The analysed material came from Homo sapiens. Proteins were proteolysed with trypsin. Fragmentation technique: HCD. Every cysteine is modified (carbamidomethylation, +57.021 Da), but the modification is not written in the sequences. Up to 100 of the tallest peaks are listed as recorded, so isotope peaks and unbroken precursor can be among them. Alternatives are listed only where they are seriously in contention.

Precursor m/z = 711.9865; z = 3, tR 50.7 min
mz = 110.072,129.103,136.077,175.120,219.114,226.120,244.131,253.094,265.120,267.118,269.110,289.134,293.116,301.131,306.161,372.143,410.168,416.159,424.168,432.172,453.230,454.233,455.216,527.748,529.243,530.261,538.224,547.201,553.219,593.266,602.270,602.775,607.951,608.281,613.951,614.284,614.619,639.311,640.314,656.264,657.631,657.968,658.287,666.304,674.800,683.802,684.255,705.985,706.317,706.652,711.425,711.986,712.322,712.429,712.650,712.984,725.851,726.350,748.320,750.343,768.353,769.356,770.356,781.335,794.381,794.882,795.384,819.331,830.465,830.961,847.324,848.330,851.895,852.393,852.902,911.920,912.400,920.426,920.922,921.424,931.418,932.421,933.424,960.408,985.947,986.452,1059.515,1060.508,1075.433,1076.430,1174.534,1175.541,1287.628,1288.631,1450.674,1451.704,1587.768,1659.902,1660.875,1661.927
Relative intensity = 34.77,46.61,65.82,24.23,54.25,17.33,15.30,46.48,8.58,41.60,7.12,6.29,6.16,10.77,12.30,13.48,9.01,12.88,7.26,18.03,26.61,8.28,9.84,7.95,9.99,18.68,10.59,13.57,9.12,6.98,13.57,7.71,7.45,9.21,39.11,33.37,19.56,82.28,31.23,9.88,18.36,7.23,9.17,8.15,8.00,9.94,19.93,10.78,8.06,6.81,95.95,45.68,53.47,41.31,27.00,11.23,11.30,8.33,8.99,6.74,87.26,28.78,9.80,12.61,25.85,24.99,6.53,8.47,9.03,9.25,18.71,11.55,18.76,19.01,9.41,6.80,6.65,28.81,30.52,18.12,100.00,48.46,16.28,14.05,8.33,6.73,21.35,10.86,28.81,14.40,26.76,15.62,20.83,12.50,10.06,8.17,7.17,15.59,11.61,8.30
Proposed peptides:
1. YMHDHYLDKYEWFMR | secure, 99%
Modified residues: none
Calculated monoisotopic mass: 2132.9237 Da
Bond coverage: 14 of 14
Precursor neutral mass: 2132.938 Da
Labelled peaks: y6 (931.42) | y5 (768.35) | y4 (639.31) | imm Y (136.08) | prec 3+ isotope (712.32) | y6 isotope (932.42) | int. HD (253.09) | prec 3+ (711.99) | a2 (267.12) | y13 3+ (613.95) | imm H (110.07) | y13 3+ isotope (614.28) | y4 isotope (640.31) | y13 2+ isotope (920.92) | y13 2+ (920.43) | b8 (1075.43) | y5 isotope (769.36) | prec 3+ 2nd isotope (712.65) | y8 (1174.53) | y3 (453.23) | y11 2+ (794.38) | y11 2+ isotope (794.88) | y1 (175.12) | y7 (1059.52) | y9 (1287.63) | b5 (684.26) | y13 3+ 2nd isotope (614.62) | y12 2+ isotope (852.39) | y12 2+ (851.90) | b6 (847.32) | y7 2+ (530.26) | y14 3+ (657.63) | y13 2+ 2nd isotope (921.42) | b3 (432.17) | y6 2nd isotope (933.42) | y8 isotope (1175.54) | int. DK (244.13) | b8 isotope (1076.43) | b7 (960.41) | b4 (547.20) | b9 2+ (602.27) | int. DHY (416.16) | y9 isotope (1288.63) | y2 (306.16) | b6 isotope (848.33) | y10 2+ (725.85) | prec 3+ 3rd isotope (712.98) | prec-H2O 3+ (705.99) | int. HY (301.13) | b8 2+ (538.22) | y10 (1450.67) | int. DHYL (529.24) | b10 2+ (683.80) | a5 (656.26) | y5 2nd isotope (770.36) | y12 2+ 2nd isotope (852.90) | int. HDHY (553.22) | b11 2+ (748.32) | int. YE-CO (265.12) | a6 (819.33) | y14 2+ (985.95) | y10 2+ isotope (726.35) | y3 isotope (454.23) | prec-H2O 3+ isotope (706.32) | b10-H2O 2+ (674.80) | b9 2+ isotope (602.78) | b6 2+ (424.17) | y14 3+ isotope (657.97) | y11 (1587.77) | int. MH (269.11) | b9-H2O 2+ (593.27) | prec-H2O 3+ 2nd isotope (706.65) | y5-H2O (750.34) | y14 2+ isotope (986.45) | y11 2+ 2nd isotope (795.38) | y2-NH3 (289.13) | int. YE (293.12)